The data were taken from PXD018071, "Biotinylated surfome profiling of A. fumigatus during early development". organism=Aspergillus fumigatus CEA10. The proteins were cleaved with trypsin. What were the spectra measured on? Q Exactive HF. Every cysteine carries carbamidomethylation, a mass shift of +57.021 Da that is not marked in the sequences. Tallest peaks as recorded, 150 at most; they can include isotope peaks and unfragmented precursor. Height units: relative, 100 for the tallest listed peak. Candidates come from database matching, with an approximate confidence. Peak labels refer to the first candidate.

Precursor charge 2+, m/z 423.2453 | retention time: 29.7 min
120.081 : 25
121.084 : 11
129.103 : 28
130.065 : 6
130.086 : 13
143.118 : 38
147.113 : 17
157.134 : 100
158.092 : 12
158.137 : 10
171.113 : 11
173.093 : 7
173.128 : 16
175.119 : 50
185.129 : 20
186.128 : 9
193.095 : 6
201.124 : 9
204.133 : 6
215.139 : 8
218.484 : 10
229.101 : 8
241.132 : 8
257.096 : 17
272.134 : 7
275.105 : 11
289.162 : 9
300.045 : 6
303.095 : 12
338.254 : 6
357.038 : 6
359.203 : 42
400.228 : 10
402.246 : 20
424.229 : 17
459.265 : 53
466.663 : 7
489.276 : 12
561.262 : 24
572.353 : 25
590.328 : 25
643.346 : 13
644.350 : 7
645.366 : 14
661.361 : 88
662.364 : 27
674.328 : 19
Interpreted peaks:
m/z 175.119: y1 +R
m/z 402.246: y3 +NL
m/z 489.276: y4 +S
m/z 590.328: y5 +T
m/z 661.361: y6 +A
m/z 185.129: b2 +AI
m/z 158.092: y1-NH3
m/z 643.346: y6-H2O
m/z 157.134: a2
m/z 173.093: internal AT
m/z 158.137: a2 isotope
m/z 644.350: y6-H2O isotope
m/z 662.364: y6 isotope
Candidate peptides:
- AIATSNLR - firm
Matched intensity: 43%
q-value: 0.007
Taxon: Aspergillus fumigatus
Observed mass: 844.476 Da
Residues whose order the peaks leave open: A1-I2, N6-L7